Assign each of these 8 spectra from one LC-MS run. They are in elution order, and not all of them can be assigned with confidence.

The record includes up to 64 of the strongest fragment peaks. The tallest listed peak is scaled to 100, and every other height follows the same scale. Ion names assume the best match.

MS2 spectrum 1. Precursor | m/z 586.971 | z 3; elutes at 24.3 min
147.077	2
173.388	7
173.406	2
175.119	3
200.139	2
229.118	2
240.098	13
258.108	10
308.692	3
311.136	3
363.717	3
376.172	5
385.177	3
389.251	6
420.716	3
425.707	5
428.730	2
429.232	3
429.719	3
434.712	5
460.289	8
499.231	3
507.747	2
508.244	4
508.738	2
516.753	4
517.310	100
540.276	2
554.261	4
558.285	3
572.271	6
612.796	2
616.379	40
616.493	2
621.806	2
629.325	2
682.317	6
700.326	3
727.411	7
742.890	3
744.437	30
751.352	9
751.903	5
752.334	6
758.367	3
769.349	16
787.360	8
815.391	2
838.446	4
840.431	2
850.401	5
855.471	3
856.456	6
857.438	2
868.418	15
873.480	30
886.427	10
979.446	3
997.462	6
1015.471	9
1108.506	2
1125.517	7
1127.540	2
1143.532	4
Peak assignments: 175.119 (y1), 200.139 (internal AK), 229.118 (internal VE), 240.098 (b2-H2O), 258.108 (b2), 308.692 (y6²⁺), 311.136 (b3-H2O), 363.717 (y7-H2O²⁺), 385.177 (b7-H2O²⁺), 389.251 (y3), 428.730 (y8-NH3²⁺), 434.712 (b8-H2O²⁺), 460.289 (y4), 499.231 (b9-H2O²⁺), 508.244 (b9²⁺), 517.310 (y5), 554.261 (b5-H2O), 572.271 (b5), 612.796 (b11-H2O²⁺), 616.379 (y6), 621.806 (b11²⁺), 682.317 (b6-H2O), 700.326 (b6), 727.411 (y7-NH3), 742.890 (y14-NH3²⁺), 744.437 (y7), 769.349 (b7-H2O), 787.360 (b7), 855.471 (y8-H2O), 856.456 (y8-NH3), 868.418 (b8-H2O), 873.480 (y8), 886.427 (b8), 997.462 (b9-H2O), 1015.471 (b9), 1125.517 (b10-H2O), 1143.532 (b10)
Top candidate: Q(+0.98)QAKDQSVEQVGATLR, very high, 98%
Protein match: Ketol-acid reductoisomerase (NADP(+)) (ilvC, A0A0D8FW30)

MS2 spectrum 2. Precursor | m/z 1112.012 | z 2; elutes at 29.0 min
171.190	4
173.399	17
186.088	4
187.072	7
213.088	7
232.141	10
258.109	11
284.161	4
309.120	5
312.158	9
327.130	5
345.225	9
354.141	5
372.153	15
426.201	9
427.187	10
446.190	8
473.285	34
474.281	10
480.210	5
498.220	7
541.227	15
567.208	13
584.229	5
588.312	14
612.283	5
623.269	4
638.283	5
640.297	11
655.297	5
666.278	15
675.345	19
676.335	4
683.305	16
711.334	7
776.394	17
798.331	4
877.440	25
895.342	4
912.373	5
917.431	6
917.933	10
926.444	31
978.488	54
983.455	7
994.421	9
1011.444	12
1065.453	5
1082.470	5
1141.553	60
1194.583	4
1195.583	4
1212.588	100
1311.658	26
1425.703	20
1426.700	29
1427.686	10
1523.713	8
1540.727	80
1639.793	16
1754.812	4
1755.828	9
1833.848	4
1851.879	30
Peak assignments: 186.088 (internal AN), 187.072 (b2), 213.088 (internal PD), 232.141 (y2), 258.109 (b3), 312.158 (internal PDV), 327.130 (internal NPD), 345.225 (y3), 354.141 (b4-H2O), 372.153 (b4), 426.201 (internal NPDV), 427.187 (internal PDVN(+0.98)), 473.285 (y4), 541.227 (internal PDVN(+0.98)N), 567.208 (b6-NH3), 584.229 (b6), 588.312 (y5), 640.297 (internal PDVN(+0.98)NV), 666.278 (b7-NH3), 675.345 (y6), 683.305 (b7), 776.394 (y7), 798.331 (b8), 877.440 (y8), 895.342 (b9-NH3), 912.373 (b9), 917.431 (y17-H2O²⁺), 917.933 (y17-NH3²⁺), 926.444 (y17²⁺), 978.488 (y9), 983.455 (y18²⁺), 994.421 (b10-NH3), 1011.444 (b10), 1065.453 (b11-NH3), 1082.470 (b11), 1141.553 (y10), 1194.583 (y11-H2O), 1195.583 (y11-H2O M+1), 1212.588 (y11), 1311.658 (y12), 1425.703 (y13), 1426.700 (y13 M+1), 1523.713 (y14-NH3), 1540.727 (y14), 1639.793 (y15), 1754.812 (y16), 1755.828 (y16 M+1), 1851.879 (y17)
Top candidate: ADANPDVN(+0.98)NVAYTTTSN(+0.98)QLGR, high, 95%
Protein match: cytochrome-c oxidase (ctaC2, A0A0D8FR91)

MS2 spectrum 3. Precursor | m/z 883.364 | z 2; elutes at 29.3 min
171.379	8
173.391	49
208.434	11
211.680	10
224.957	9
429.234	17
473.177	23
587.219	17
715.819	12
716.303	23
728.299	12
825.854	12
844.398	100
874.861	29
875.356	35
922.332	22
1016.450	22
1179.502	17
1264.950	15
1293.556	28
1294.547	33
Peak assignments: 473.177 (b4), 587.219 (b5), 715.819 (y11²⁺), 825.854 (y13²⁺), 844.398 (y6), 874.861 (prec-NH3²⁺), 875.356 (prec-NH3²⁺ M+1), 922.332 (b8), 1016.450 (y8), 1179.502 (y9), 1293.556 (y10)
Top candidate: N(+0.98)GYHNYGDPWQ(+0.98)EQR, low, 50%; else N(+0.98)GYHNYGDPWQEQ(+0.98)R, very low, 35%
These differ only in where the modification sits.
Protein match: Sulfoxide reductase catalytic subunit YedY (yedY2, A0A0D8FVU4)

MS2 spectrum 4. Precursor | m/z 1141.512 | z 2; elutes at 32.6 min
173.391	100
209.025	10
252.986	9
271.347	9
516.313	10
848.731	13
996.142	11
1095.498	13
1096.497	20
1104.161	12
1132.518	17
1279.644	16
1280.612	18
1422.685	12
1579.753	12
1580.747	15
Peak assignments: 1096.497 (y9), 1132.518 (prec-H2O²⁺), 1280.612 (y11), 1422.685 (y13), 1580.747 (y15)
Top candidate: QNSDEQGTAAAIDNTDFQ(+0.98)LSR, very low, 30%; else QNSDEQGTAAAIDN(+0.98)TDFQLSR, very low, 25%
These differ only in where the modification sits.

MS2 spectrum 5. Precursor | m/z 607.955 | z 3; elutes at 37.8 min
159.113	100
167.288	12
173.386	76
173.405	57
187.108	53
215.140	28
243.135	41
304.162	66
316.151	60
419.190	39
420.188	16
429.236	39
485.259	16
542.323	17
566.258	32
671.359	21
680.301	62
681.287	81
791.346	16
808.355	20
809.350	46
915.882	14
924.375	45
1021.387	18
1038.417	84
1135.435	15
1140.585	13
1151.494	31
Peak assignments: 159.113 (a2), 187.108 (b2), 215.140 (internal EI-CO), 243.135 (internal EI), 304.162 (y2), 316.151 (b3), 419.190 (y3), 429.236 (b4), 485.259 (internal EILE), 542.323 (b5), 566.258 (y4), 671.359 (b6), 680.301 (y5), 809.350 (y6), 924.375 (y7), 1021.387 (y8-NH3), 1038.417 (y8), 1151.494 (y9)
Top candidate: SVEILELNDQ(+0.98)NFDER, moderate, 70%; else SVEILELNDQN(+0.98)FDER, very low, 25%
These differ only in where the modification sits.
Protein match: Thioredoxin (trxA2, A0A0D8FT52)

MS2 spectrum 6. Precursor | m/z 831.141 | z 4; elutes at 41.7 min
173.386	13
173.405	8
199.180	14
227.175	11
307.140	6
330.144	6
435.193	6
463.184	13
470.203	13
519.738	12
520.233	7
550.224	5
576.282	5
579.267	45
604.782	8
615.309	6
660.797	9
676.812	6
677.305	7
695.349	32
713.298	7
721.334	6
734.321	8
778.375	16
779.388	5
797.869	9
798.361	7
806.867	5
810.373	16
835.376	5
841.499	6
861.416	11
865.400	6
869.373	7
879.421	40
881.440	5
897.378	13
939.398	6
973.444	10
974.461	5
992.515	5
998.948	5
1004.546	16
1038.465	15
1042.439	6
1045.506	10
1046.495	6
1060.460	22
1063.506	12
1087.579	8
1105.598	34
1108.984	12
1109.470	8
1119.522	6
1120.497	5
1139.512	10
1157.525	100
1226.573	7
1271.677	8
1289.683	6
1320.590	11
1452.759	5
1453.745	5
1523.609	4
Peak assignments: 199.180 (a2), 227.175 (b2), 463.184 (internal PSYD), 579.267 (y11²⁺), 660.797 (y12²⁺), 695.349 (y7), 810.373 (y8), 973.444 (y9), 1004.546 (b9), 1060.460 (y10), 1087.579 (b10-H2O), 1105.598 (b10), 1108.984 (y22²⁺), 1139.512 (y11-H2O), 1157.525 (y11), 1271.677 (b12-H2O), 1289.683 (b12), 1320.590 (y12), 1452.759 (b13)
Top candidate: LLPPFATTYTPSYSGAGGGYYPSYDPNGHAVT, high, 90%
Protein match: cytochrome-c oxidase (ctaC2, A0A0D8FR91)

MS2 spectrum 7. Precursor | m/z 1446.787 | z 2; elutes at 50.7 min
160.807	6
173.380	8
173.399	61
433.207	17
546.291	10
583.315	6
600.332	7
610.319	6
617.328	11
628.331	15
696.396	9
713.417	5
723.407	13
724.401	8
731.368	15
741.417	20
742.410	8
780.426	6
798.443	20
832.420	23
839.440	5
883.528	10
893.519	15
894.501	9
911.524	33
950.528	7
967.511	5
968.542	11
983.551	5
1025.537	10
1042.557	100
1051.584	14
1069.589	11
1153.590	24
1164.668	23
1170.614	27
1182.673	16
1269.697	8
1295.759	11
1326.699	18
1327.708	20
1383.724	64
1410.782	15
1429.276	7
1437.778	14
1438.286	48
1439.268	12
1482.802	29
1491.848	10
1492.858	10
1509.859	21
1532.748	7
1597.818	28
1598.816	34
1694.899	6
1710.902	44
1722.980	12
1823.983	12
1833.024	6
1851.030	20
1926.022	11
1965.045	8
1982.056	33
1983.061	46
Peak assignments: 433.207 (y4), 546.291 (y5), 600.332 (a6), 610.319 (b6-H2O), 617.328 (y6), 628.331 (b6), 713.417 (a7), 723.407 (b7-H2O), 724.401 (b7-NH3), 731.368 (y7), 741.417 (b7), 780.426 (b8-H2O), 798.443 (b8), 832.420 (y8), 883.528 (a9), 893.519 (b9-H2O), 894.501 (b9-NH3), 911.524 (b9), 950.528 (b10-H2O), 968.542 (b10), 1025.537 (y10-NH3), 1042.557 (y10), 1051.584 (b11-H2O), 1069.589 (b11), 1153.590 (y11-NH3), 1164.668 (b12-H2O), 1170.614 (y11), 1182.673 (b12), 1269.697 (y12), 1295.759 (b13), 1326.699 (y13), 1327.708 (y13 M+1), 1383.724 (y14), 1410.782 (b14), 1437.778 (prec-H2O²⁺), 1438.286 (prec-NH3²⁺), 1482.802 (y15), 1491.848 (b15-H2O), 1492.858 (b15-H2O M+1), 1509.859 (b15), 1597.818 (y16), 1598.816 (y16 M+1), 1710.902 (y17), 1722.980 (b18), 1823.983 (y18), 1833.024 (b19-H2O), 1851.030 (b19), 1965.045 (y20-NH3), 1982.056 (y20), 1983.061 (y20 M+1)
Top candidate: LGQ(+0.98)SQLLGLGTILDVGGVQPLTNALNDGK, low, 50%; else LGQSQ(+0.98)LLGLGTILDVGGVQPLTNALNDGK, low, 45%
These differ only in where the modification sits.
Protein match: D-alanyl-D-alanine carboxypeptidase (FEAC_08450, A0A0D8FWD0)

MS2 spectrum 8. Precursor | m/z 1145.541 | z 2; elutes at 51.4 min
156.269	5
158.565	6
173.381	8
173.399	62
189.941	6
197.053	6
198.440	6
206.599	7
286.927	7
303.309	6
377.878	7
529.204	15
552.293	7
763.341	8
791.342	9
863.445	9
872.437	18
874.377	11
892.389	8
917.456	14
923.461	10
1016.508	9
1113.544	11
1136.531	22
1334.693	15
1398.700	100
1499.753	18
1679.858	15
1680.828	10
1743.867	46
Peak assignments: 529.204 (b5-H2O), 763.341 (a7), 791.342 (b7), 863.445 (y15-H2O²⁺), 872.437 (y15²⁺), 874.377 (b8-H2O), 892.389 (b8), 917.456 (y7), 1016.508 (y8), 1113.544 (prec-CH4SO²⁺), 1136.531 (prec-H2O²⁺), 1398.700 (y12), 1499.753 (y13), 1743.867 (y15)
Top candidate: WSN(+0.98)GTPFTPADVVFTFDM(+15.99)LK, high, 90%
Protein match: Oligopeptide-binding protein AppA (appA2, A0A0D8FSY8)

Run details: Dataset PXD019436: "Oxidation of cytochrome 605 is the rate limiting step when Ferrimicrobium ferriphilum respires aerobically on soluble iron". The sample originates from Ferrimicrobium acidiphilum DSM 19497. Conditions of this sample: run type: fraction series; strain: DSM 19497; material: cells; fraction: basic reverse phase fraction 04. Protease for the digest: trypsin. MS instrument: Orbitrap Fusion | fragmentation: HCD.